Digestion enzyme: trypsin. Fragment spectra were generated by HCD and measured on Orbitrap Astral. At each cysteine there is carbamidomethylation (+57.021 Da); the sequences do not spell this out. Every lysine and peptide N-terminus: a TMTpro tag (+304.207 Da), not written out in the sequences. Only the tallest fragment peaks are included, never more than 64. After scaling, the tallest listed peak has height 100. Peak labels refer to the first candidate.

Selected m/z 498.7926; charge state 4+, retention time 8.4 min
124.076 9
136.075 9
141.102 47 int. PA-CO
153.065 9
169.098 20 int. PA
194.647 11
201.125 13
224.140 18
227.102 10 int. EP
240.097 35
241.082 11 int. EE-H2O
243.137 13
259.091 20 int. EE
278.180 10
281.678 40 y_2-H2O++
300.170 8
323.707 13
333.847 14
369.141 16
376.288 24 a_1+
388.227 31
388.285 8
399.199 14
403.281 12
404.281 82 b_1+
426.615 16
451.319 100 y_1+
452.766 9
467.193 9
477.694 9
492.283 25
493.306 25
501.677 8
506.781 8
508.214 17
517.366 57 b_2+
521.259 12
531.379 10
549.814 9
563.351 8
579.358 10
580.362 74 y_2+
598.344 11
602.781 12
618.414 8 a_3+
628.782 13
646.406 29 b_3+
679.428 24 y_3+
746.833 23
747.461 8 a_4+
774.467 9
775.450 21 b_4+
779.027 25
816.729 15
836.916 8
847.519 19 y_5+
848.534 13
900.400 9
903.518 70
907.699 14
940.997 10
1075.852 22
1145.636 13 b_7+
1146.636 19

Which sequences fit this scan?
VIEEQLEPAVEK (prob. 99%)